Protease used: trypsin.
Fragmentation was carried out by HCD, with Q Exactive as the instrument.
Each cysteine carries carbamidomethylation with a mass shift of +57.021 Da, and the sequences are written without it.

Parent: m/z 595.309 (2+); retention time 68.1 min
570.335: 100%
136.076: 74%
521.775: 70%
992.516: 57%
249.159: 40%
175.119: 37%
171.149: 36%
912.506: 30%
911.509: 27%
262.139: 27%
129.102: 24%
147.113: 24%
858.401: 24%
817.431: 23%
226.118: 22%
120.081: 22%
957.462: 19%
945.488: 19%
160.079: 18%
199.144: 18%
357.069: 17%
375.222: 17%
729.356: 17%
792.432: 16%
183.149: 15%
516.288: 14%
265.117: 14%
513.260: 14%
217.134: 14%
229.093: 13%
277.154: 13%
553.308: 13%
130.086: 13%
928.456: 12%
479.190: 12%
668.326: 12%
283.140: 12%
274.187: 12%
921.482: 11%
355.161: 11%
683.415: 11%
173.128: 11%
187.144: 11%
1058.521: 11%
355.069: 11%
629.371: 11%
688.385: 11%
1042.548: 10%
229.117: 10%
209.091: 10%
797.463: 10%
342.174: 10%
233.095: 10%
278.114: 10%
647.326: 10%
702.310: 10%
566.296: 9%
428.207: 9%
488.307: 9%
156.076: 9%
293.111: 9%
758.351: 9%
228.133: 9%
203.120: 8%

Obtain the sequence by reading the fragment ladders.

For the precursor at m/z 595.309 in charge state 2+, the neutral mass is 1188.603 Da.

y ions: C-terminus first, starting mass water plus a proton (19.018):
y1 147.113: +128.095 = K
y2 262.139: +115.026 = D
y3 375.222: +113.083 = L/I
y4 488.307: +113.085 = L/I
y6 688.385: +200.078 = maybe A + E; order not shown
y7 817.431: +129.046 = E
y8 945.488: +128.057 = Q
y9 1042.548: +97.060 = P
Delta (MH+ - last y): 147.06 = F

Combined: FPQE{200.078}LLDK. These steps give only the mass of each gap. L is written for L/I.

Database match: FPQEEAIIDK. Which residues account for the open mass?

200.078: EA, 200.080 by calculation
Whole peptide: calculated 1188.603 Da, measured 1188.603.

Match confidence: 99%
Marked peaks: 120.081 immonium F | 129.102 y(1)-H2O | 130.086 y(1)-NH3 | 147.113 y(1) | 217.134 a(2) | 262.139 y(2) | 355.161 int(PQE) | 375.222 y(3) | 488.307 y(4) | 513.260 y(9)-NH3^2 | 521.775 y(9)^2 | 668.326 int(PQEEAI) | 688.385 y(6) | 702.310 b(6) | 817.431 y(7) | 928.456 y(8)-NH3 | 945.488 y(8) | 1042.548 y(9)
Likely co-fragmented peptide: VVAEYLNGAVR [z=2] - 175.119 y(1) | 199.144 b(2) | 274.187 y(2) | 516.288 y(5) | 629.371 y(6) | 792.432 y(7) | 921.482 y(8) | 992.516 y(9)